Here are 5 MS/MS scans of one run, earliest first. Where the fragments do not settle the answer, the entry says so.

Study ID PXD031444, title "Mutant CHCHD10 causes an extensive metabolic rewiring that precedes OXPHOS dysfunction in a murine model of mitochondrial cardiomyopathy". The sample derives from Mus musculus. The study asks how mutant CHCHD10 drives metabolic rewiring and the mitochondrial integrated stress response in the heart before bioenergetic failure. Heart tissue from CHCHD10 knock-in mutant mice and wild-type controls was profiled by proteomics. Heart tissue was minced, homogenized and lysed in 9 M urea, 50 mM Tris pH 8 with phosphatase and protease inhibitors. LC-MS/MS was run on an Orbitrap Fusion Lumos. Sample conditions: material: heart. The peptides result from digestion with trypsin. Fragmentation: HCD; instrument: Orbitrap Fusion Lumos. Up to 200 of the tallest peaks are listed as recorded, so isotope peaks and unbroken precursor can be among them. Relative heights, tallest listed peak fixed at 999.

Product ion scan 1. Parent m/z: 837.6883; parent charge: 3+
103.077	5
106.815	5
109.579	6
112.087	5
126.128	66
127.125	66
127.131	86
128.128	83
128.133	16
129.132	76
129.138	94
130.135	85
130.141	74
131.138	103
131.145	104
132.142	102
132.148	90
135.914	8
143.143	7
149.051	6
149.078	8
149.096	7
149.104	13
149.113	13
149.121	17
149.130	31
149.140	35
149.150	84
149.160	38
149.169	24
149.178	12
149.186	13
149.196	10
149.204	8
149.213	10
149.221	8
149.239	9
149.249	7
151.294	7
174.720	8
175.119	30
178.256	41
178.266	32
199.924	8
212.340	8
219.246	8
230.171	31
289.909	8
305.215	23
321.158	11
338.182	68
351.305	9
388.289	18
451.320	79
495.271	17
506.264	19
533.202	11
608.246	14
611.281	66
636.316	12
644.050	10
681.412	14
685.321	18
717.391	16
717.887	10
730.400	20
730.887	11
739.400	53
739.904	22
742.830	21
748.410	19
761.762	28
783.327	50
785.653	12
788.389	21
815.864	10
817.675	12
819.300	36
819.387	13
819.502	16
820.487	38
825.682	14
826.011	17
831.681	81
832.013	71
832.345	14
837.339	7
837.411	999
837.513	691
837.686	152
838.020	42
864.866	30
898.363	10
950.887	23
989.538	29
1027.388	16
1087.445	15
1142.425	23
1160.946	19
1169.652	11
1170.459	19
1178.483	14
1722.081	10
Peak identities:
ion	m/z
y1 +R	175.12
y2 +Y	338.18
y5 +SGE	611.28
y7 +GD	783.33
y8 +D	898.36
y9 +E	1027.39
y10 +D	1142.43
y13++ +E[Cation:Na]ND	761.76
b6	989.54
b6++	495.27
b9++ +E[Cation:Na]ND	685.32
b10++ +D	742.83
b12++ +ED	864.87
b14++ +GD	950.89
b17++ +SGE	1087.45
y2-NH3	321.16
p-H2O+++	831.68
p+++	837.69
immonium R-NH3	112.09
cleaved tag	305.22
tag reporter	126.13
tag reporter	127.13
tag reporter	127.13
tag reporter	128.13
tag reporter	128.13
tag reporter	129.13
tag reporter	129.14
tag reporter	130.14
tag reporter	130.14
tag reporter	131.14
tag reporter	131.15
tag reporter	132.14
tag reporter	132.15
p-H2O+++ M+1	832.01
p-H2O+++ M+2	832.35
p+++ M+1	838.02
Hits:
#1 [TMTpro]-VQGREDENDDEDGDSGEYR + a sodium ion in place of a proton (+21.982 Da) (site open) (prob. 40%)

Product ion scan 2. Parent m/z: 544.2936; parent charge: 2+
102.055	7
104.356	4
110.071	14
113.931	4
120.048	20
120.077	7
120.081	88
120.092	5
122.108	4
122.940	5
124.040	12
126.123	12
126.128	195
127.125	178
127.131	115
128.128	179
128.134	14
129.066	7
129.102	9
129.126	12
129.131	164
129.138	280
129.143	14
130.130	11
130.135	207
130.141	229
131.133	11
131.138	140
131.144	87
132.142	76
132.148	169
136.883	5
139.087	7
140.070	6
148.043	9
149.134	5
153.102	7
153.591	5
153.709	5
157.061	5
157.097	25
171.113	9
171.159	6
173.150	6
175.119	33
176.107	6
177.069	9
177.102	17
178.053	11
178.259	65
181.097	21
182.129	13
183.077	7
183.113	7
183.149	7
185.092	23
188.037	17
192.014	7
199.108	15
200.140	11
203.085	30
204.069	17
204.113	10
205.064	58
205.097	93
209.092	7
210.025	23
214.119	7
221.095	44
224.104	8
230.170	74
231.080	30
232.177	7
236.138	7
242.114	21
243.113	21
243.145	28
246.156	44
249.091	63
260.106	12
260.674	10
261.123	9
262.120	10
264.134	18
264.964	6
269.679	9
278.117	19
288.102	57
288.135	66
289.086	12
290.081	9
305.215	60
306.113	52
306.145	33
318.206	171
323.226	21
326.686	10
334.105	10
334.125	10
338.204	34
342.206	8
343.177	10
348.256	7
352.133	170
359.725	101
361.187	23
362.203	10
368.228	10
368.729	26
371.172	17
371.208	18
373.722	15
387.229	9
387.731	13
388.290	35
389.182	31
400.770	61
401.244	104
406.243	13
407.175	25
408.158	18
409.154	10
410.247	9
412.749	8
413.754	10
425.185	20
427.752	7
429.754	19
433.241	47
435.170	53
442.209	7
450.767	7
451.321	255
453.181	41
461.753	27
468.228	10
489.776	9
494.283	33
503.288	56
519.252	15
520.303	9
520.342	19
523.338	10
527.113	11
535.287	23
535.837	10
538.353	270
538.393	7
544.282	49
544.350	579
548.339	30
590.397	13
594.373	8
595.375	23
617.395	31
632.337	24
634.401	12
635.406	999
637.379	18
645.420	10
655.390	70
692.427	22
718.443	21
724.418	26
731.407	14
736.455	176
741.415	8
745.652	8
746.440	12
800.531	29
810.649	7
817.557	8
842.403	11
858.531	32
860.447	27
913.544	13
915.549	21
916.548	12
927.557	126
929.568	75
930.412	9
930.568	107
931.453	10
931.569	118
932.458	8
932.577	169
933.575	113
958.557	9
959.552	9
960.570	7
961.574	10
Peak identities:
ion	m/z
y1 +K[TMTpro]	451.32
y2 +S	538.35
y3 +P	635.41
y4 +T	736.46
y4++	368.73
b2 +FG	205.10
b3 +M[Oxidation]	352.13
b4 +T	453.18
y2-H2O	520.34
y3-H2O	617.40
y4-H2O	718.44
y4-H2O++	359.73
y5-H2O++	433.24
y6-H2O++	461.75
b3-CH4SO	288.14
b3-H2O	334.13
b4-CH4SO	389.18
b4-H2O	435.17
a2	177.10
a4	425.19
p-H2O++	535.29
internal PS-CO	157.10
internal TP-CO	171.11
internal GM[Oxidation]-CO	177.07
internal TP-H2O	181.10
internal PS	185.09
internal TP	199.11
internal GM[Oxidation]	205.06
internal M[Oxidation]T-CO	221.10
internal M[Oxidation]T-H2O	231.08
internal M[Oxidation]T	249.09
internal GM[Oxidation]T-H2O	288.10
internal GM[Oxidation]T	306.11
immonium F	120.08
cleaved tag	305.22
tag reporter	126.12
tag reporter	126.13
tag reporter	127.13
tag reporter	127.13
tag reporter	128.13
tag reporter	128.13
tag reporter	129.13
tag reporter	129.13
tag reporter	129.14
tag reporter	129.14
tag reporter	130.13
tag reporter	130.14
tag reporter	130.14
tag reporter	131.13
tag reporter	131.14
tag reporter	131.14
tag reporter	132.14
tag reporter	132.15
Hits:
#1 FGM[Oxidation]TPSK[TMTpro] (prob. 98%)

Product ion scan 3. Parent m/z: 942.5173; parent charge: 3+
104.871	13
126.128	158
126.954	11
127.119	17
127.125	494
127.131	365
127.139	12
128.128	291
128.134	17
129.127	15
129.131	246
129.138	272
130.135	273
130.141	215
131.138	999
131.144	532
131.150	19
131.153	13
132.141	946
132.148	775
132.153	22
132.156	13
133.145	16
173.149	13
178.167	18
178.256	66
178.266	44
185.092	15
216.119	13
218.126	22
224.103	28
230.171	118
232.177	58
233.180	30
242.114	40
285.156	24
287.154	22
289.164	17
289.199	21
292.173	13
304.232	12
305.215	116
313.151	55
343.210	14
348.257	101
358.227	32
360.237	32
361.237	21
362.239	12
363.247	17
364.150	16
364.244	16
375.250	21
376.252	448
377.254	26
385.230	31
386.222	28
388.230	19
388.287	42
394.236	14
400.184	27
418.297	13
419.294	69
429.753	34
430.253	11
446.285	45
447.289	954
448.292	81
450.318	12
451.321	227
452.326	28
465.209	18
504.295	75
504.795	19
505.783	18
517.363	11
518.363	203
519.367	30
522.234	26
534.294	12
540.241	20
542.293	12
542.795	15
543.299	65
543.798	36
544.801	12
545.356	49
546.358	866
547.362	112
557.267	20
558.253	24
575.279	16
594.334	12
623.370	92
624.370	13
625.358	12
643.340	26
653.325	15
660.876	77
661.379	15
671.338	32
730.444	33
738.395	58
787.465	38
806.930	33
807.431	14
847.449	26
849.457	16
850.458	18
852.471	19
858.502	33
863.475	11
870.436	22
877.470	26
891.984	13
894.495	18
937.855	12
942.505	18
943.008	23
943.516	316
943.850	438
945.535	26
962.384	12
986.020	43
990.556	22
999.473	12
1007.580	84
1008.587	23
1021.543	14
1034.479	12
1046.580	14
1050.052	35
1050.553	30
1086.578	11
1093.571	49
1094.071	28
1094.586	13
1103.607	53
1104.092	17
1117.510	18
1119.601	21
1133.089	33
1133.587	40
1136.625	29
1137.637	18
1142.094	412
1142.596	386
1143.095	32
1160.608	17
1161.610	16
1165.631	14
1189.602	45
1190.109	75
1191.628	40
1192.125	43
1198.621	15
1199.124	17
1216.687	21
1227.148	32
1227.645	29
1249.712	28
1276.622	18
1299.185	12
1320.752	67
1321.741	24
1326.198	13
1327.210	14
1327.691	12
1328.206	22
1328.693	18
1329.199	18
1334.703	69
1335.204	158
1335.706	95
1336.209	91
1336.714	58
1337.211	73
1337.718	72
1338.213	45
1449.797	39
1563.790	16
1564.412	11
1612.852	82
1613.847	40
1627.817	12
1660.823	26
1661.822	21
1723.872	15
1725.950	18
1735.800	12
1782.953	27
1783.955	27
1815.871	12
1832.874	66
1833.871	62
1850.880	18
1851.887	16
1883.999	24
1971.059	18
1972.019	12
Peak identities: nothing assigned
Hits: none found

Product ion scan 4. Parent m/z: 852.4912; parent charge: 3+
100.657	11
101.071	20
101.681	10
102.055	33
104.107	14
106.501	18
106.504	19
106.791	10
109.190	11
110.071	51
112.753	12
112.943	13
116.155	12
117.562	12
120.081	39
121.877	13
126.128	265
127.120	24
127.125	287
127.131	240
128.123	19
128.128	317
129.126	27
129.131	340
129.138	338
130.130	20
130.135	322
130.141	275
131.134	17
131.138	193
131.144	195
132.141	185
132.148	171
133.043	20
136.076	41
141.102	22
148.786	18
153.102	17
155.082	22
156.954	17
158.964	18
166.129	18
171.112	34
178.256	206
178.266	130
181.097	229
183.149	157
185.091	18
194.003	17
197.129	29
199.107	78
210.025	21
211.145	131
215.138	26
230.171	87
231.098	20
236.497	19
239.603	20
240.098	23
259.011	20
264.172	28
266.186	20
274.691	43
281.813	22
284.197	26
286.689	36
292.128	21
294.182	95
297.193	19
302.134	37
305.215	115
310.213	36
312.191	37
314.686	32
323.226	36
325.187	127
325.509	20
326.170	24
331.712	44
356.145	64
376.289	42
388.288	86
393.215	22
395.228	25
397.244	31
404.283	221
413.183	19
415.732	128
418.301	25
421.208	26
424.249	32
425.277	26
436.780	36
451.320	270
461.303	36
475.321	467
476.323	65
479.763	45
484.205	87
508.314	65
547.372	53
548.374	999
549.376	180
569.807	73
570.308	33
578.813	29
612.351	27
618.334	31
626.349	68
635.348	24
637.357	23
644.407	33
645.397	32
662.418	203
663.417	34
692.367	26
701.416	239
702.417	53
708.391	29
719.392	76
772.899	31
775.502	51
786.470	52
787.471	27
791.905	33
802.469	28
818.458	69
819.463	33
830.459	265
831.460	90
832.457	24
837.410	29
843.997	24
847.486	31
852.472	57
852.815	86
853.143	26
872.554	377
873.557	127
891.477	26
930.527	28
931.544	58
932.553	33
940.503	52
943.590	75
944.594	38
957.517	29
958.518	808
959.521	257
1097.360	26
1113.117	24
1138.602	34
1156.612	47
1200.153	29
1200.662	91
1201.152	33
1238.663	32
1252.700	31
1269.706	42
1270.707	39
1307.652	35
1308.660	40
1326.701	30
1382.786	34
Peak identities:
ion	m/z
y1 +K[TMTpro]	451.32
y2 +P	548.37
y2++	274.69
y3 +N	662.42
y3++	331.71
y4 +L	775.50
y5 +P	872.55
y5++	436.78
y6 +A	943.59
b1 +[TMTpro]-V	404.28
b2 +A	475.32
b4 +PE	701.42
b5 +E	830.46
b6 +Q	958.52
b8 +PT	1156.61
b9 +L	1269.71
b10 +L	1382.79
y3-H2O	644.41
b6-H2O	940.50
b8-H2O	1138.60
a1	376.29
a5	802.47
a6	930.53
internal PT-CO	171.11
internal PT-H2O	181.10
internal PL-CO	183.15
internal TL-H2O	197.13
internal PT	199.11
internal PL	211.15
internal TL	215.14
internal TE	231.10
internal PTL-H2O	294.18
internal TEA	302.13
internal PTL	312.19
internal PLN	325.19
internal PEE	356.15
internal PTLL	425.28
internal PEEQ	484.21
immonium Q	101.07
immonium E	102.06
cleaved tag	305.22
tag reporter	126.13
tag reporter	127.12
tag reporter	127.13
tag reporter	127.13
tag reporter	128.12
tag reporter	128.13
tag reporter	129.13
tag reporter	129.13
tag reporter	129.14
tag reporter	130.13
tag reporter	130.14
tag reporter	130.14
tag reporter	131.13
tag reporter	131.14
tag reporter	131.14
tag reporter	132.14
tag reporter	132.15
b2 M+1	476.32
y2 M+1	549.38
y3 M+1	663.42
b4 M+1	702.42
b5 M+1	831.46
b5 M+2	832.46
y5 M+1	873.56
y6 M+1	944.59
b6 M+1	959.52
b9 M+1	1270.71
Hits:
#1 [TMTpro]-VAPEEQPTLLTEAPLNPK[TMTpro] (prob. 75%)

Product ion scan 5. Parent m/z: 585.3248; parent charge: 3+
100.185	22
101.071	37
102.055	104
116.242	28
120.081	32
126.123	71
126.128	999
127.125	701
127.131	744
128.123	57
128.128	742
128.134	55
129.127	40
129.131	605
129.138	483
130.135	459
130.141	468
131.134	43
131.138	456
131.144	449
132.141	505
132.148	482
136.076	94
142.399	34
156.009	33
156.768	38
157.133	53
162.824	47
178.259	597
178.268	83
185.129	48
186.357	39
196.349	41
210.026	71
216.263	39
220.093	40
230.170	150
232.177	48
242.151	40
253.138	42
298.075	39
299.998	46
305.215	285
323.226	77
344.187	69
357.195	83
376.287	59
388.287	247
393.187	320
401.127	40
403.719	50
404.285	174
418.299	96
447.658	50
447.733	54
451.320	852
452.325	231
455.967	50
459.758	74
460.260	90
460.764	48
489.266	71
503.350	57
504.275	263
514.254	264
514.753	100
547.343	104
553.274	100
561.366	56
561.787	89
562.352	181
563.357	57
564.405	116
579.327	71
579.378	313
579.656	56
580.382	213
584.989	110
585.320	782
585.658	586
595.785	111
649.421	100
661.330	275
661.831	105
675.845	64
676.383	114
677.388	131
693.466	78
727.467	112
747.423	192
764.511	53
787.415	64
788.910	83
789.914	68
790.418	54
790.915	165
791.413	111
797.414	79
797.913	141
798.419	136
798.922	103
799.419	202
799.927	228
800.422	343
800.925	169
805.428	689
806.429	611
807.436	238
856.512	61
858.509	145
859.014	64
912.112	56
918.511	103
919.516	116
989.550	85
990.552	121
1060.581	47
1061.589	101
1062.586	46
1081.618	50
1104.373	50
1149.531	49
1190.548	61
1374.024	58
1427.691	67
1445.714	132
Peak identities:
ion	m/z
y1 +K[TMTpro]	451.32
y2 +L	564.41
y3 +Y	727.47
y4++ +E[Cation:Ca]	447.73
y5++ +I	504.28
y6++ +D	561.79
y8++ +VE	675.85
b1 +[TMTpro]-V	404.29
b2 +V	503.35
b4 +ED	747.42
y6-NH3++	553.27
a1	376.29
p+++	585.32
immonium E	102.06
immonium Y	136.08
cleaved tag	305.22
tag reporter	126.12
tag reporter	126.13
tag reporter	127.13
tag reporter	127.13
tag reporter	128.12
tag reporter	128.13
tag reporter	128.13
tag reporter	129.13
tag reporter	129.13
tag reporter	129.14
tag reporter	130.14
tag reporter	130.14
tag reporter	131.13
tag reporter	131.14
tag reporter	131.14
tag reporter	132.14
tag reporter	132.15
y1 M+1	452.33
p+++ M+1	585.66
Hits:
#1 [TMTpro]-VVEDIEYLK[TMTpro], carrying a calcium ion in place of two protons (+37.947 Da) at an undetermined site (prob. 90%)